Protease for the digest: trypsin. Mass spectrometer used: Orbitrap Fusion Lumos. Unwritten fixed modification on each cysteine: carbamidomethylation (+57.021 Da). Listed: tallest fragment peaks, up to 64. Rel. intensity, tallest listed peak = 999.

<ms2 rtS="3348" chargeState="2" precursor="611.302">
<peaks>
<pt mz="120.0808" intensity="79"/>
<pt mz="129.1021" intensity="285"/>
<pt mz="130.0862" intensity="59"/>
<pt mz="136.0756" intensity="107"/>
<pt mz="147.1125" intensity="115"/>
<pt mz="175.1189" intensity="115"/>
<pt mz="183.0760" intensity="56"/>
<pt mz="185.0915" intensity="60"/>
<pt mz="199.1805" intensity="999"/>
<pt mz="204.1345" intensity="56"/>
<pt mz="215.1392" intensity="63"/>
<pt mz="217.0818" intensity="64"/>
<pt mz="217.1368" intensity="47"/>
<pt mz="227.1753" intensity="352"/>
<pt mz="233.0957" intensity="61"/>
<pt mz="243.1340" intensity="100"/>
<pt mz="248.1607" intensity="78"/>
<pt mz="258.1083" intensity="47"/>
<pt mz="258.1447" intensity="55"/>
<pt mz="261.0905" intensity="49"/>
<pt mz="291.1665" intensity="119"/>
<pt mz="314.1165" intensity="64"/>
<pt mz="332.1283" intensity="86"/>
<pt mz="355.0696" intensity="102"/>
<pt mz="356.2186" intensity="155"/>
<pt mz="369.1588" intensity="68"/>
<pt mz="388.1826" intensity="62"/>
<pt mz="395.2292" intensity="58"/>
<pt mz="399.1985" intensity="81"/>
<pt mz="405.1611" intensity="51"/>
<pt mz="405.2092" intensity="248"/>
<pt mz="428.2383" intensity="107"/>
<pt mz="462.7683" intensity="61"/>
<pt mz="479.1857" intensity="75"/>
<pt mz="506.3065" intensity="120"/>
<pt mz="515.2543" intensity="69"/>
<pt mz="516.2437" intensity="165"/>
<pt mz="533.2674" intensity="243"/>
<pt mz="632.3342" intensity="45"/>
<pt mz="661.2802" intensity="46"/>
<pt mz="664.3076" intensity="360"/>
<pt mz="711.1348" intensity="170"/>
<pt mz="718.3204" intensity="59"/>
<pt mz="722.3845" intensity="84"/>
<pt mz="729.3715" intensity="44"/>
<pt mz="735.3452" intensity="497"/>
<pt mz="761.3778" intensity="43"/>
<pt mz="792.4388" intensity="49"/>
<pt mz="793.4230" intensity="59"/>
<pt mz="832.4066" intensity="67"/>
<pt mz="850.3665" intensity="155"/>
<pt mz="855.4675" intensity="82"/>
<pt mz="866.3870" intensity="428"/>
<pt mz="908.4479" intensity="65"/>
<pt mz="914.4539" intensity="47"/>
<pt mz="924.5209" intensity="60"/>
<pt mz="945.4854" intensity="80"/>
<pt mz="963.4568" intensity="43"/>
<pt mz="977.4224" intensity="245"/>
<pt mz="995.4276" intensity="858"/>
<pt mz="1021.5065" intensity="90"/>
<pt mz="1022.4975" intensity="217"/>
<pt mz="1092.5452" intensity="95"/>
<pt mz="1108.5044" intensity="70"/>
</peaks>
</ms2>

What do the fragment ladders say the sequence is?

The precursor m/z of 611.302 at charge 2+ translates to a neutral mass of 1220.589 Da.

y ladder (C-terminus first), start = water + proton (19.018):
y1 147.1125: +128.0947 = K
y2 204.1345: +57.0220 = G
y3 291.1665: +87.0320 = S
y4 405.2092: +114.0427 = N
y5 533.2674: +128.0582 = Q
y6 664.3076: +131.0402 = M
y7 735.3452: +71.0376 = A
y8 866.3870: +131.0418 = M
y9 995.4276: +129.0406 = E
y10 1108.5044: +113.0768 = L/I
Step from the last y ion to MH+: 113.09 = L/I

Series: b; read from: N-terminus; start: a proton (1.007):
b2 227.1753: +226.1680 = tentatively L/I + L/I
b3 356.2186: +129.0433 = E

Matched to LIEMAMQNSGK, 1220.589 Da calc. These steps cannot tell L from I.

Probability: 99%
Assignments: y1 at 147.1125, y2 at 204.1345, y3 at 291.1665, y4 at 405.2092, y5 at 533.2674, y6 at 664.3076, y7 at 735.3452, y8 at 866.3870, y9 at 995.4276, y10 at 1108.5044, b2 at 227.1753, b3 at 356.2186, y1-H2O at 129.1021, y1-NH3 at 130.0862, y4-NH3 at 388.1826, y5-H2O at 515.2543, y5-NH3 at 516.2437, y7-NH3 at 718.3204, y9-H2O at 977.4224, a2 at 199.1805, int. IE-CO at 215.1392, int. EM-CO at 233.0957, int. IE at 243.1340, int. EM at 261.0905, int. EMA-H2O at 314.1165, int. EMA at 332.1283